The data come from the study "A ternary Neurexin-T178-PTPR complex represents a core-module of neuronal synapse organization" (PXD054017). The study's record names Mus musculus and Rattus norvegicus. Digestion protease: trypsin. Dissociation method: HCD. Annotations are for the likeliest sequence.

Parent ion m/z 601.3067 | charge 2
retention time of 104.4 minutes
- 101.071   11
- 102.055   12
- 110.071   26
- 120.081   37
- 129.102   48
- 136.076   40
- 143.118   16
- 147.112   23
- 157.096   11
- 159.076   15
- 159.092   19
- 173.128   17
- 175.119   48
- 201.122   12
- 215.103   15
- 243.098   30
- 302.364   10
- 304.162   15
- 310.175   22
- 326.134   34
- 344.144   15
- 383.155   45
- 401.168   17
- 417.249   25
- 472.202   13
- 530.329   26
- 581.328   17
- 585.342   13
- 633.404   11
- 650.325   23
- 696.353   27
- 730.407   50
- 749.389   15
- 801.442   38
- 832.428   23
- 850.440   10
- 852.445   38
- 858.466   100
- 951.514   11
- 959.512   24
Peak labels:
| m/z | ion |
|---|---|
| 175.12 | y1 |
| 304.16 | y2 |
| 417.25 | y3 |
| 530.33 | y4 |
| 730.41 | y6 |
| 801.44 | y7 |
| 858.47 | y8 |
| 959.51 | y9 |
| 243.10 | b2 |
| 344.14 | b3 |
| 401.17 | b4 |
| 472.20 | b5 |
| 326.13 | b3-H2O |
| 383.16 | b4-H2O |
| 215.10 | a2 |
| 159.08 | int(TG) |
| 173.13 | int(VT-CO) |
| 201.12 | int(VT) |
| 102.06 | Imm-E |
Peptide: (+27.99)-DVTGAEALLER
Confidence in the match: highly likely
PTMs: formylation on the N-terminus; Monoisotopic mass: 1200.5986 Da; Intensity explained: 55%; Backbone bonds with an ion: 8 of 10; Neutral mass: 1200.599 Da; Stretches of unproven order: D1-V2, E6-A7